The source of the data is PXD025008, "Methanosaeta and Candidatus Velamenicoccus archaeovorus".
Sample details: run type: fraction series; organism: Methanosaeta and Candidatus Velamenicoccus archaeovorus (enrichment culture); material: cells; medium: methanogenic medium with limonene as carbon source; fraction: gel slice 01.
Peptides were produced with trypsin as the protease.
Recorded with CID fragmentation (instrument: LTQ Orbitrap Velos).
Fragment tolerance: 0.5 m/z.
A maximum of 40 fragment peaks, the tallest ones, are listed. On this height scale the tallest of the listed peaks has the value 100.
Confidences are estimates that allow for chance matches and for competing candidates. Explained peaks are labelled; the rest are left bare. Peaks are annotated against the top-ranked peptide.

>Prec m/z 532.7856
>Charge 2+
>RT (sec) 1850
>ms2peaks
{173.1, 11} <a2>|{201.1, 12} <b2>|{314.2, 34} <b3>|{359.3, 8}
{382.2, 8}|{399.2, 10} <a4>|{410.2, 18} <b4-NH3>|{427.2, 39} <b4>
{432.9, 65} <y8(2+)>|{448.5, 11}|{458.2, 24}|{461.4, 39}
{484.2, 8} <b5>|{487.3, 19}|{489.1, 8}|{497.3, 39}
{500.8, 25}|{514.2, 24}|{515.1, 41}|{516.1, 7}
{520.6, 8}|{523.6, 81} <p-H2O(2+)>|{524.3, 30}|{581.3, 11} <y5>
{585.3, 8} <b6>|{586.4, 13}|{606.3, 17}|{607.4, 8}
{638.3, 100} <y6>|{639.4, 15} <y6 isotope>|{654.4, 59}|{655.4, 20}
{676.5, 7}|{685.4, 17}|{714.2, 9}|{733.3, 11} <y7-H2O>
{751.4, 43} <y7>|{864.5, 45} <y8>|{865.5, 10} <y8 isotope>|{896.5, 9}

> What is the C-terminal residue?
K, that is, lysine.

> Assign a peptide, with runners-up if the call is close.
- SILLGTEM[+15.9949]GK (confident, 99%)

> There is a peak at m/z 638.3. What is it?
Identity of m/z 638.3: y6 - the last 6 residues (GTEMGK), charge 1+.

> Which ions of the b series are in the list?
b2, b3, b4, b5 and b6.

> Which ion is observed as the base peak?
m/z 638.3 is assigned as y6, that is, the last 6 residues (GTEMGK), charge 1+.

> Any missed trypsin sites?
No missed cleavages.